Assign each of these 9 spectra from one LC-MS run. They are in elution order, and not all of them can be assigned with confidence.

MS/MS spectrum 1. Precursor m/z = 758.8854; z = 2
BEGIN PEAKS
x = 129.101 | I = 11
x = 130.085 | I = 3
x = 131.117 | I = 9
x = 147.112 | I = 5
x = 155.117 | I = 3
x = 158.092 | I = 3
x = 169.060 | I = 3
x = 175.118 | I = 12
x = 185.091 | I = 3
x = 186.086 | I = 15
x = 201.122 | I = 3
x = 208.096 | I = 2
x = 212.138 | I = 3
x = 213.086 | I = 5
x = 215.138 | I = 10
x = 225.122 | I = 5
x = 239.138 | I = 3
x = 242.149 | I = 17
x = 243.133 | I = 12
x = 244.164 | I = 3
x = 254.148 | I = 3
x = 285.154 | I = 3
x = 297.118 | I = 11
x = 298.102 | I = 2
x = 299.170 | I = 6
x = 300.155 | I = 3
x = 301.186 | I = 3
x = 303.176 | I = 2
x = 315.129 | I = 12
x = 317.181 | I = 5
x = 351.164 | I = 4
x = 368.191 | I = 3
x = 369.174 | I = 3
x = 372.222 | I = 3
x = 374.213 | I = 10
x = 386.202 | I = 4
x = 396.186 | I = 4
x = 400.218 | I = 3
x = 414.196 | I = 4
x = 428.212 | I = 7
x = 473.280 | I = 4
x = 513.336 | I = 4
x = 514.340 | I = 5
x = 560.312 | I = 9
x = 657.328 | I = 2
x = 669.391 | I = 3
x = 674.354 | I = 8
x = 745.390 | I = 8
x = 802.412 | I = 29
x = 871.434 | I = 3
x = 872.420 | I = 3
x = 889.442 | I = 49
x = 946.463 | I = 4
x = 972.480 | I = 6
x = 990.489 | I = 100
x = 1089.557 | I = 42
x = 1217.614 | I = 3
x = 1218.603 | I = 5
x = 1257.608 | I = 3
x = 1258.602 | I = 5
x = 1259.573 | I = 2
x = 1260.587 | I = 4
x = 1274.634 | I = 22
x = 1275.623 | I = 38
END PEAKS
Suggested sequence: IQGQ(+0.98)VTSGANSVAQR
Probability correct: 98%
Matched intensity: 71%
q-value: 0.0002
Organism: Flavobacterium johnsoniae
Order not fixed by the main ion series: I1-Q2
Peak annotations: 158.092 is y1-NH3 | 175.118 is y1 | 186.086 is int(QG) | 201.122 is int(VT) | 225.122 is b2-NH3 | 242.149 is b2 | 299.170 is b3 | 303.176 is y2 | 315.129 is int(QGQ(+0.98)) | 374.213 is y3 | 386.202 is int(SVAQ) | 400.218 is a4 | 414.196 is int(QGQ(+0.98)V) | 428.212 is b4 | 473.280 is y4 | 560.312 is y5 | 657.328 is y6-NH3 | 674.354 is y6 | 745.390 is y7 | 802.412 is y8 | 871.434 is y9-H2O | 872.420 is y9-NH3 | 889.442 is y9 | 972.480 is y10-H2O | 990.489 is y10 | 1089.557 is y11 | 1218.603 is y12 | 1257.608 is y13-H2O | 1258.602 is y13-NH3 | 1275.623 is y13

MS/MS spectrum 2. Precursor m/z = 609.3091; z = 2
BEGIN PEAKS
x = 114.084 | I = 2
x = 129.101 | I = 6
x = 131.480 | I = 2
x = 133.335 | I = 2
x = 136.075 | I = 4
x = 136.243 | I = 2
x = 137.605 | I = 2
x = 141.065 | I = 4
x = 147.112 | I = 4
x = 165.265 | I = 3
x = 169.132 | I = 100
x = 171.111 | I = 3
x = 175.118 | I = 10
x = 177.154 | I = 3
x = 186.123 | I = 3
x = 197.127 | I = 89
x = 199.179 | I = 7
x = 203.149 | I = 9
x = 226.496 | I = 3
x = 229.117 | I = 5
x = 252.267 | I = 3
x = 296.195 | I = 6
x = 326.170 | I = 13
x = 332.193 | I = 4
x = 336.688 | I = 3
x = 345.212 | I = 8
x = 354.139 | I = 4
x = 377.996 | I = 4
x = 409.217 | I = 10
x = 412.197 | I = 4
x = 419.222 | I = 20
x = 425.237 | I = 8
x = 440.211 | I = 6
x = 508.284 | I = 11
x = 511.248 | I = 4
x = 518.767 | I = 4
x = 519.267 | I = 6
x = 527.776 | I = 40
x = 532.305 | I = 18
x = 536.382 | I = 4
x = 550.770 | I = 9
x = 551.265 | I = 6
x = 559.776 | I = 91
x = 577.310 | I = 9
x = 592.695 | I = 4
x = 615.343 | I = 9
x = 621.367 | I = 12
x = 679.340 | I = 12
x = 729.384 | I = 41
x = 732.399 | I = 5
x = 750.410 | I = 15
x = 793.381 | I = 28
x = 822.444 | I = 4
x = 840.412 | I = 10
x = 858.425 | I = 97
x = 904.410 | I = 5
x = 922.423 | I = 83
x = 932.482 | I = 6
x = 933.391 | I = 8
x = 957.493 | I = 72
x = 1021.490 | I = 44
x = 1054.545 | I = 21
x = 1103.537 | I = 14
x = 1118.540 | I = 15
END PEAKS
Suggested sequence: VPVENM(+15.99)LSER(+28.03)
Probability correct: 90%
Matched intensity: 82%
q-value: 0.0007
Organism: Flavobacterium johnsoniae
Order not fixed by the main ion series: none
Peak annotations: 169.132 is a2 | 186.123 is y1-NH3 | 197.127 is b2 | 203.149 is y1 | 229.117 is int(VE) | 296.195 is b3 | 326.170 is int(PVE) | 332.193 is y2 | 419.222 is y3 | 425.237 is b4 | 440.211 is int(PVEN) | 511.248 is y8^2 | 527.776 is y9-CH4SO^2 | 532.305 is y4 | 550.770 is y9-H2O^2 | 551.265 is y9-NH3^2 | 559.776 is y9^2 | 577.310 is precursor-CH4SO^2 | 615.343 is y5-CH4SO | 679.340 is y5 | 729.384 is y6-CH4SO | 793.381 is y6 | 858.425 is y7-CH4SO | 904.410 is y7-H2O | 922.423 is y7 | 957.493 is y8-CH4SO | 1021.490 is y8 | 1054.545 is y9-CH4SO | 1118.540 is y9

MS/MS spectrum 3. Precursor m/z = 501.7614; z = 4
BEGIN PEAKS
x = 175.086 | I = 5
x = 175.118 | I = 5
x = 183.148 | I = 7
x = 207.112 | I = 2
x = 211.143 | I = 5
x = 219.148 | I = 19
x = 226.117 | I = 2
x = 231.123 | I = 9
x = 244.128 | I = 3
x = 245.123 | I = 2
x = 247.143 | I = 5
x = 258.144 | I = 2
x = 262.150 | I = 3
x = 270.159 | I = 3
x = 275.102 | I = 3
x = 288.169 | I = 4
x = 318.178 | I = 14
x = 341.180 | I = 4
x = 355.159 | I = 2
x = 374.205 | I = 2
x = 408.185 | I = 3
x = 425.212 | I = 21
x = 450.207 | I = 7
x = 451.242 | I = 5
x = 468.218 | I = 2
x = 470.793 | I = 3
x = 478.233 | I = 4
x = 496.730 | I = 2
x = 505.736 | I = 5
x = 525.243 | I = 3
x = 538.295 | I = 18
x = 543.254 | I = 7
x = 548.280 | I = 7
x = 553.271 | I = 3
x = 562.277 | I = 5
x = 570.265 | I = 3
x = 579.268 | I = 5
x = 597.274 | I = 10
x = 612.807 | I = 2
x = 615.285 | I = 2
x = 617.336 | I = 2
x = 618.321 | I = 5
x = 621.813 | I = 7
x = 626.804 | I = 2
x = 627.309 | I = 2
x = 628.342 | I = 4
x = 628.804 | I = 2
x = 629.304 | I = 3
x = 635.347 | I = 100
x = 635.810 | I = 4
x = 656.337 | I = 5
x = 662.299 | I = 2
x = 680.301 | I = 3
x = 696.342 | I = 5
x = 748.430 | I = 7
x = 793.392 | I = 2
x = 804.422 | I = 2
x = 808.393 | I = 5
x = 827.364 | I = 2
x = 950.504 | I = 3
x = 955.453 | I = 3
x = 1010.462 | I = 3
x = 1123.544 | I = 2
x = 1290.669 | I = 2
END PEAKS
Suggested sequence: VFSDKHPDKW(+15.99)IPLYSR
Probability correct: 90%
Matched intensity: 65%
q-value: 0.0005
Organism: Flavobacterium johnsoniae
Order not fixed by the main ion series: V1-F2, S3-H6, P7-K9
Peak annotations: 175.118 is y1 | 183.148 is int(IP-CO) | 211.143 is int(IP) | 219.148 is a2 | 244.128 is int(DK) | 245.123 is y2-NH3 | 247.143 is b2 | 262.150 is y2 | 318.178 is y5^2 | 341.180 is int(PDK) | 374.205 is int(PLY) | 408.185 is y3-NH3 | 425.212 is y3 | 468.218 is int(SDKH) | 538.295 is y4 | 543.254 is int(PDKW(+15.99)) | 617.336 is y5-H2O | 618.321 is y5-NH3 | 628.804 is b10^2 | 629.304 is b10^2 isotope | 635.347 is y5 | 656.337 is int(PDKW(+15.99)I) | 696.342 is b6-H2O | 748.430 is y6 | 793.392 is b7-H2O | 950.504 is y7 | 1290.669 is y10

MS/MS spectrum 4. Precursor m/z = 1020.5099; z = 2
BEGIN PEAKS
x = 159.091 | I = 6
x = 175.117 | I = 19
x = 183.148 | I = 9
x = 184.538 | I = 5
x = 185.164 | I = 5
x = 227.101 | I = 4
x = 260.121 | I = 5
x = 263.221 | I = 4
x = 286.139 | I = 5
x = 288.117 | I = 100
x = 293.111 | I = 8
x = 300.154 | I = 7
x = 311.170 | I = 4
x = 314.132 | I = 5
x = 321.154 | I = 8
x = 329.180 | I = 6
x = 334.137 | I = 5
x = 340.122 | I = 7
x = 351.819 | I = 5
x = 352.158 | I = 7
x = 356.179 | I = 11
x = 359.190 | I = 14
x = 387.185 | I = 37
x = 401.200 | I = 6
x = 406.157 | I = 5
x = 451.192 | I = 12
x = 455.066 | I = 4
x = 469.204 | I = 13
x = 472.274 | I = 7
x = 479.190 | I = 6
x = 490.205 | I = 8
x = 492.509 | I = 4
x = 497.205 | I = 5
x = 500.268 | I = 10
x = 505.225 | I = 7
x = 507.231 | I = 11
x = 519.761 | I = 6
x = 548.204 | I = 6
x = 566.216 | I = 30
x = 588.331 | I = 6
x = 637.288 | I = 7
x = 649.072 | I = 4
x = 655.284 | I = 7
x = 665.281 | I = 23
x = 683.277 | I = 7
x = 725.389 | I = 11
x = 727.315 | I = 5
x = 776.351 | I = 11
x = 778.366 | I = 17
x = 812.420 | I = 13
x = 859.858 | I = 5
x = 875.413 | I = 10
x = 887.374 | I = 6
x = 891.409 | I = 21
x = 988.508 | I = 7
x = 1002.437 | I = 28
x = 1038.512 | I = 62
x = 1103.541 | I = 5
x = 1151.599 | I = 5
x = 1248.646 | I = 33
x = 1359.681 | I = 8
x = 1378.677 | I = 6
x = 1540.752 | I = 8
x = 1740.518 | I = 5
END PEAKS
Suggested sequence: SGE(+14.02)VIYEPIPESHDVLNK
Probability correct: 85%
Matched intensity: 57%
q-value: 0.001
Organism: Flavobacterium johnsoniae
Order not fixed by the main ion series: S1-E3, Y6-E7, P10-E11, D14-K18
Peak annotations: 227.101 is int(EP) | 260.121 is a3 | 288.117 is b3 | 293.111 is int(YE) | 300.154 is int(GE(+14.02)V) | 314.132 is int(PES) | 340.122 is int(SHD) | 352.158 is int(HDV) | 359.190 is a4 | 387.185 is b4 | 451.192 is int(PESH) | 472.274 is a5 | 500.268 is b5 | 519.761 is y9^2 | 566.216 is int(PESHD) | 588.331 is y5 | 665.281 is int(PESHDV) | 725.389 is y6 | 812.420 is y7 | 1038.512 is y9 | 1151.599 is y10 | 1248.646 is y11 | 1359.681 is y12-H2O | 1540.752 is y13

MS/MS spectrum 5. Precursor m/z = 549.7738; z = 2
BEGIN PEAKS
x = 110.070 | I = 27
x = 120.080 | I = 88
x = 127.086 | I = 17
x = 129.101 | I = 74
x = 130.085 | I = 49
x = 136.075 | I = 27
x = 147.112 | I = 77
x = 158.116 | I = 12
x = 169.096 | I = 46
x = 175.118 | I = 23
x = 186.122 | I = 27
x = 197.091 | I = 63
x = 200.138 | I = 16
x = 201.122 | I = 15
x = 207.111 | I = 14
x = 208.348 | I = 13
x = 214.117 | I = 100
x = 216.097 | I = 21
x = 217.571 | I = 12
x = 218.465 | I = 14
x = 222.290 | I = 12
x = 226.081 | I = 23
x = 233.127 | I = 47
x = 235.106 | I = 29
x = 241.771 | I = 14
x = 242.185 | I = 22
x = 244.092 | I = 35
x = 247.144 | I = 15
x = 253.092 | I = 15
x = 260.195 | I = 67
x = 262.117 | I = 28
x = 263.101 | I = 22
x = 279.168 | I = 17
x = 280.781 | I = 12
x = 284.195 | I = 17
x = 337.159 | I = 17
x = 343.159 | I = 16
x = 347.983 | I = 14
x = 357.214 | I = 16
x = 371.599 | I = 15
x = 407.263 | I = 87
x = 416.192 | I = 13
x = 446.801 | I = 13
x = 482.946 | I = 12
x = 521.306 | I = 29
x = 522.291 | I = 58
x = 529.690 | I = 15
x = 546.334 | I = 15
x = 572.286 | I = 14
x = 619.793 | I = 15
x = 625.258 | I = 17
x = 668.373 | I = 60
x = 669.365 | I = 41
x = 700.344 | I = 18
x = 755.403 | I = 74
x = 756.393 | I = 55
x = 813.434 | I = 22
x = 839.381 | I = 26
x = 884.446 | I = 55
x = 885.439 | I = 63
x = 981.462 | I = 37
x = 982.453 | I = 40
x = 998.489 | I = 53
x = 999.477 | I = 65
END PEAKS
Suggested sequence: VNESFN(+0.98)FLK
Probability correct: 90%
Matched intensity: 56%
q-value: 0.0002
Organism: Flavobacterium johnsoniae
Order not fixed by the main ion series: none
Peak annotations: 120.080 is imm F | 129.101 is y1-H2O | 130.085 is y1-NH3 | 147.112 is y1 | 186.122 is a2 | 197.091 is b2-NH3 | 207.111 is int(SF-CO) | 214.117 is b2 | 216.097 is int(NE-CO) | 226.081 is int(NE-H2O) | 235.106 is int(SF) | 242.185 is y2-H2O | 244.092 is int(NE) | 260.195 is y2 | 263.101 is int(FN(+0.98)) | 343.159 is b3 | 407.263 is y3 | 522.291 is y4 | 669.365 is y5 | 756.393 is y6 | 885.439 is y7 | 981.462 is y8-H2O | 982.453 is y8-NH3 | 999.477 is y8

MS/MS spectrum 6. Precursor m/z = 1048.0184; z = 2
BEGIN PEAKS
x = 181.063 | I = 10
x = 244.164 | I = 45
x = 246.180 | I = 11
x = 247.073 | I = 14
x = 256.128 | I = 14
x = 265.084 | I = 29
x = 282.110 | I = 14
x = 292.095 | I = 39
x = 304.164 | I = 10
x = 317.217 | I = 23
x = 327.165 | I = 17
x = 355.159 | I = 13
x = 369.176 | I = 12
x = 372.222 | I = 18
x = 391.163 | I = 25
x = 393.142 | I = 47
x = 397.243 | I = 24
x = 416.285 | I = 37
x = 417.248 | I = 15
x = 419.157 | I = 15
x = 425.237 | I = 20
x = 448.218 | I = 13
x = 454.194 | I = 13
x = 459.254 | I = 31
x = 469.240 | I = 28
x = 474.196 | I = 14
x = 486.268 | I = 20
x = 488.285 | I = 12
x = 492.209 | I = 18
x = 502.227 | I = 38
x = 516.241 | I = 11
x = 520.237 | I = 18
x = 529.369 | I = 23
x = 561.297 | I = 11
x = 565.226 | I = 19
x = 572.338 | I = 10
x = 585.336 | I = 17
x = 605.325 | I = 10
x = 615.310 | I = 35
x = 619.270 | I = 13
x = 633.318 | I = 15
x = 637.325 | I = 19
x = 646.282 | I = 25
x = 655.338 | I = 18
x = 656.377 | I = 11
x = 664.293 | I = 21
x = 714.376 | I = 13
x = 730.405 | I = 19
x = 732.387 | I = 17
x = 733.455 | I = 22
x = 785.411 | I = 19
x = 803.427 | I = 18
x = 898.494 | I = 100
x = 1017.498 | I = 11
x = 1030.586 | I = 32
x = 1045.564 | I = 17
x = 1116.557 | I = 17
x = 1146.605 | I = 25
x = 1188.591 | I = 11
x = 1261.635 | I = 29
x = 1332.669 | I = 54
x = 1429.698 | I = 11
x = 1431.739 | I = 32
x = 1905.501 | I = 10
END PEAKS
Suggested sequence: ATTM(+31.99)QVVADTFPAGTLSGAPK
Probability correct: 90%
Matched intensity: 42%
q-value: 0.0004
Organism: Flavobacterium johnsoniae
Order not fixed by the main ion series: A1-Q5, P12-A13, G14-T15, G18-A19, P20-K21
Peak annotations: 244.164 is y2 | 256.128 is b3-H2O | 327.165 is int(PAGT) | 372.222 is y4 | 391.163 is int(M(+31.99)QV) | 393.142 is int(TM(+31.99)Q) | 419.157 is b4-H2O | 459.254 is y5 | 492.209 is int(TM(+31.99)QV) | 565.226 is b5 | 572.338 is y6 | 646.282 is b6-H2O | 664.293 is b6 | 730.405 is y8 | 898.494 is y10 | 1045.564 is y11 | 1146.605 is y12 | 1261.635 is y13 | 1332.669 is y14 | 1431.739 is y15

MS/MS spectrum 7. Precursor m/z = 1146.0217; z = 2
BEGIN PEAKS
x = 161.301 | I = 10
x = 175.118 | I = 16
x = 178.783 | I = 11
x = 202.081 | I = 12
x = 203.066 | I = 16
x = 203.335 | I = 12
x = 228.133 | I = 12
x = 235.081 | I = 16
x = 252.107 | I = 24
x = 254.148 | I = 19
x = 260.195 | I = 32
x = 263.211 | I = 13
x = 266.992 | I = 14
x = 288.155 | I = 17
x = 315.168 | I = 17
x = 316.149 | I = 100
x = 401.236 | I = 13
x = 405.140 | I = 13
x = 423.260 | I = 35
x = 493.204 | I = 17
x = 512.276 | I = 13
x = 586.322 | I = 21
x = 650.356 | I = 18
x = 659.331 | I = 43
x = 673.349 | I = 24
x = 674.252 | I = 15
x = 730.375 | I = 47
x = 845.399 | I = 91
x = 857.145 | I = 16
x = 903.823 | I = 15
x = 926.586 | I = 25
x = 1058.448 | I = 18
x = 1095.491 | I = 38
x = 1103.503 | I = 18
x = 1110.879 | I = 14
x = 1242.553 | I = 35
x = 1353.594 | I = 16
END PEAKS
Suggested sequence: SDLISNQYQFSYN(+0.98)GSYYLK
Probability correct: 99%
Matched intensity: 57%
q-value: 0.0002
Organism: Flavobacterium johnsoniae
Order not fixed by the main ion series: S1-D2, I4-Q9, S11-Y12, L18-K19
Peak annotations: 202.081 is int(SN) | 203.066 is b2 | 260.195 is y2 | 288.155 is a3 | 316.149 is b3 | 423.260 is y3 | 493.204 is int(SNQY) | 586.322 is y4 | 673.349 is y5 | 730.375 is y6 | 845.399 is y7 | 1095.491 is y9 | 1242.553 is y10 | 1353.594 is y11-NH3

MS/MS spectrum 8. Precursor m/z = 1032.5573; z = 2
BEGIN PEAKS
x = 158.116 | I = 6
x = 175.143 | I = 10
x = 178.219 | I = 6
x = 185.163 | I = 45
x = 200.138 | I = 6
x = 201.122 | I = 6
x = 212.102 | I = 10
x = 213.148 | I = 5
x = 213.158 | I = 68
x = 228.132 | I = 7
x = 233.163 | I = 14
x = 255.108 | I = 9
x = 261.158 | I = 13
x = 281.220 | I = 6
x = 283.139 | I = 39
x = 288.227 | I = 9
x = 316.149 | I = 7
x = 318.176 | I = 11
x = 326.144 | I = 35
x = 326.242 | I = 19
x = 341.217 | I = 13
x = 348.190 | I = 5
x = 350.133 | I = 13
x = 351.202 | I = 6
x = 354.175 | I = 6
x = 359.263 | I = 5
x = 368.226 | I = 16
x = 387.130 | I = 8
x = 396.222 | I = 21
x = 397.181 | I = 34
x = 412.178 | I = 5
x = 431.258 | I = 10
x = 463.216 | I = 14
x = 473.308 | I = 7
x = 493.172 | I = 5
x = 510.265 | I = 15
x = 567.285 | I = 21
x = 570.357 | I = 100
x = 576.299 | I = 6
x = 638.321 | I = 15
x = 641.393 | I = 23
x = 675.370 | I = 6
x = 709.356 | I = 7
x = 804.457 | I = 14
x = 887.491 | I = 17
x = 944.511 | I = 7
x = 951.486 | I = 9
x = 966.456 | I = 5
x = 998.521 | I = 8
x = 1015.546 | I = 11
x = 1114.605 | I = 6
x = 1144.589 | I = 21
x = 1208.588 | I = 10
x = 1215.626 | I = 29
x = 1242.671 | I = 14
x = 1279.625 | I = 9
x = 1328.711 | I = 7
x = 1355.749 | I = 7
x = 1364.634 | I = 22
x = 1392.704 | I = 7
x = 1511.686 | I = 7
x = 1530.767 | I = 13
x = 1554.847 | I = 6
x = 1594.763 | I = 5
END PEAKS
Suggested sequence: (+26.02)-GGNAALGAAIGAAVGGGTGALIGNK
Probability correct: 85%
Matched intensity: 26%
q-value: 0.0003
Organism: Flavobacterium johnsoniae
Order not fixed by the main ion series: G1-N3, G11-A12, A13-V14, G16-T18, G19-L21, N24-K25
Peak annotations: 228.132 is int(AVG) | 255.108 is b3 | 261.158 is y2 | 318.176 is y3 | 326.144 is b4 | 397.181 is b5 | 431.258 is y4 | 510.265 is b6 | 567.285 is b7 | 638.321 is b8 | 709.356 is b9 | 887.491 is y10 | 944.511 is y11 | 1114.605 is y13 | 1242.671 is y15 | 1355.749 is y16 | 1392.704 is b18 | 1554.847 is y19

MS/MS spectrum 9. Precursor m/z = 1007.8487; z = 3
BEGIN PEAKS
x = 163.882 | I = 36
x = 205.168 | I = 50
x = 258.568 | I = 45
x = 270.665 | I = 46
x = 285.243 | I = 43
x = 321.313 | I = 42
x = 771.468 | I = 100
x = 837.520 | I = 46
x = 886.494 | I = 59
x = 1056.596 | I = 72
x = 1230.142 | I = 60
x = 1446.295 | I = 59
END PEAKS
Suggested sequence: AGATYVSPFVGRLDDISTDGLN(+0.98)LIQEIR
Probability correct: 60%
Peak annotations: 771.468 is y6 | 886.494 is y7 | 1056.596 is y9 | 1230.142 is y22^2

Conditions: Sample from Flavobacterium johnsoniae UW101. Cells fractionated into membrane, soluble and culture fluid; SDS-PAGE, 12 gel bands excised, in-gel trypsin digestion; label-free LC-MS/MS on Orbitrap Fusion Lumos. Conditions of this sample: strain: UW101; material: soluble fraction; extract: SDS-PAGE gel bands, trypsin digest. Enzyme used for proteolysis: trypsin. Measured on Orbitrap Fusion Lumos.